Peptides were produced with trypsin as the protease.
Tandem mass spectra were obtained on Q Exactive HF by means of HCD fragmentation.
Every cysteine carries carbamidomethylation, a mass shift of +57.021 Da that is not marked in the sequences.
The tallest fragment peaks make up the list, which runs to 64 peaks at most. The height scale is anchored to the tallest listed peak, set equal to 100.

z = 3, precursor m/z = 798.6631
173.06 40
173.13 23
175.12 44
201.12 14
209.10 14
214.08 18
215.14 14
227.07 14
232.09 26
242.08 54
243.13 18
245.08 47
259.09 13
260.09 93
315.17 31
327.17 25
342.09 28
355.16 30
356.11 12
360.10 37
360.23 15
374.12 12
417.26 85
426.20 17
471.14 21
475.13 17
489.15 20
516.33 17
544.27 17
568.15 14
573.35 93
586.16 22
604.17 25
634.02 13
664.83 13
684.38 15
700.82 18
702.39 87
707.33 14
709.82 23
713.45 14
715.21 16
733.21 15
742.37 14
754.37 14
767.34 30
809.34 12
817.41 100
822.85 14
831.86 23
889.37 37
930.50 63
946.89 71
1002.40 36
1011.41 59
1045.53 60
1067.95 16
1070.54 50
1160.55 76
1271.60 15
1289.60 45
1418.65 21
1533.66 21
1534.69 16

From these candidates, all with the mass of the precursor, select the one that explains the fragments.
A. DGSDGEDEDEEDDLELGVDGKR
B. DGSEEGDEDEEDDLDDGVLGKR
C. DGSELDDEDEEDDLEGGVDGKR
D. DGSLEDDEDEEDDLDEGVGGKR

Result: D, DGSLEDDEDEEDDLDEGVGGKR. Matched b and y ion counts: 5 for A, 5 for B, 17 for C and 22 for D.

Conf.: 0.99
Matched peaks: 173.06 = b2, 173.13 = int. SL-28, 175.12 = y1, 201.12 = int. SL, 215.14 = int. LE-28, 227.07 = int. ED-18, 232.09 = a3, 242.08 = b3-18, 243.13 = int. LE, 245.08 = int. ED, 259.09 = int. EE, 260.09 = b3, 342.09 = int. EDD-18, 355.16 = b4-18, 356.11 = int. EDE-18, 360.10 = int. EDD, 360.23 = y3, 374.12 = int. EDE, 417.26 = y4, 475.13 = int. DDED, 489.15 = int. EDDE, 516.33 = y5, 573.35 = y6, 684.38 = y7-18, 700.82 = y13-18(2+), 702.39 = y7, 709.82 = y13(2+), 767.34 = y14(2+), 817.41 = y8, 822.85 = y15-18(2+), 831.86 = y15(2+), 889.37 = y16(2+), 930.50 = y9, 946.89 = y17(2+), 1002.40 = y18-18(2+), 1011.41 = y18(2+), 1045.53 = y10, 1067.95 = y19(2+), 1160.55 = y11, 1289.60 = y12, 1418.65 = y13, 1533.66 = y14